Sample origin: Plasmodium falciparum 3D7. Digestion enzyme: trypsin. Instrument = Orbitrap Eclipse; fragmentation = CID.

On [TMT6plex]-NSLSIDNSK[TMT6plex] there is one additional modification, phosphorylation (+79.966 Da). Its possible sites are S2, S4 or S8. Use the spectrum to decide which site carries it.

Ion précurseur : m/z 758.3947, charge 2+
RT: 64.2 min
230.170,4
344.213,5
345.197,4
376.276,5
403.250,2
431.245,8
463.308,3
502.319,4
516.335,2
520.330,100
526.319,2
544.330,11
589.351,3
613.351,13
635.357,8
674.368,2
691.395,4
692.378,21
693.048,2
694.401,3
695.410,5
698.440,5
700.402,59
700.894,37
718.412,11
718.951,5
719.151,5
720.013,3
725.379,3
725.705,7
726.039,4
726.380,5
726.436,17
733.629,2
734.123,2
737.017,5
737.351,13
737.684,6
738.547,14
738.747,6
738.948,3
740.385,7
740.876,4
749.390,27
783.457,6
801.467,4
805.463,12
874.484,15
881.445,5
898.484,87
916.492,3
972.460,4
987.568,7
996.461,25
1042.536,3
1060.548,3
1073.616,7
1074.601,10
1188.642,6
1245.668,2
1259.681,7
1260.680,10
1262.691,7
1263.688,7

S4 accounts for b2 at 431.245, b3 at 544.330 and y6 at 972.460, which S2 cannot do. The site that agrees with y2 at 463.308, y4 at 692.378 and y5 at 805.463 is S4 and not S8. The answer is S4, corresponding to [TMT6plex]-NSLS[Phospho]IDNSK[TMT6plex].

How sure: near certain, 99%
Interpreted peaks:
230.17 intact tag
344.21 b1
376.28 y1
403.25 a2
431.25 b2
463.31 y2
516.34 a3
526.32 b3-H2O
544.33 b3
613.35 b4-H3PO4
674.37 y4-H2O
692.38 y4
726.44 b5-H3PO4
749.39 p-H2O^2+
805.46 y5
874.48 y6-H3PO4
972.46 y6
987.57 y7-H3PO4
1042.54 b8-H3PO4
1074.60 y8-H3PO4